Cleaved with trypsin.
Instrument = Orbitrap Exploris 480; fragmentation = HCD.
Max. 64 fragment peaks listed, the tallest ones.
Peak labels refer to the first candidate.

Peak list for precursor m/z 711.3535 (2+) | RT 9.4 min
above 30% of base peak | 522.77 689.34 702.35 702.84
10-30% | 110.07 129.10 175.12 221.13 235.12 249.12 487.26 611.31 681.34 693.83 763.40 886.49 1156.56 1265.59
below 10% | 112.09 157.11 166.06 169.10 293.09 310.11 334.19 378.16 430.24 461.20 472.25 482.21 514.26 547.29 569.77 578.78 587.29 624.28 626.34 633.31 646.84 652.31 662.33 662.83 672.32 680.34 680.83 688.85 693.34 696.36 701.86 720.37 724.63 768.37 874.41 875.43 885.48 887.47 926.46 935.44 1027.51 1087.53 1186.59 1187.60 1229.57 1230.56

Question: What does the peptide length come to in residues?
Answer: The peptide is 12 residues long.

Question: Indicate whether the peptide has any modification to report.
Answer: None.

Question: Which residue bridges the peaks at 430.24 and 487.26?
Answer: The distance between the peaks is 57.02, which fits the residue mass of glycine (G), 57.02.

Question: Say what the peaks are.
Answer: 175.12: y1 | 430.24: y4 | 487.26: y5 | 472.25: y8(2+) | 522.77: y9(2+) | 587.29: y10(2+) | 249.12: b2 | 378.16: b3 | 935.44: b7 | 157.11: y1-18 | 626.34: y6-17 | 763.40: y7-17 | 926.46: y8-17 | 1027.51: y9-17 | 514.26: y9-17(2+) | 1156.56: y10-17 | 578.78: y10-17(2+) | 652.31: y11-17(2+) | 461.20: b4-18 | 1229.57: b11-18 | 1230.56: b11-17 | 221.13: a2 | 702.35: precursor-18(2+) | 702.84: precursor-17(2+) | 169.10: internal PA | 110.07: imm. H | 112.09: imm. R-17

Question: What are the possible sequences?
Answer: TFETYHRGPASR [0.99]

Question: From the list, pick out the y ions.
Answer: y1, y4, y5, y8, y9 and y10.

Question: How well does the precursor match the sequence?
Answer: m/z calculated: 711.3497. Resulting error: +5.4 ppm.

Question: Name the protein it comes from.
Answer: Ribosomal RNA small subunit methyltransferase I (rsmI, B2UPG8), residues 194 to 205.

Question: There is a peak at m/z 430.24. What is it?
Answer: Assignment for m/z 430.24: y4, i.e. the last 4 residues (PASR), charge 1+.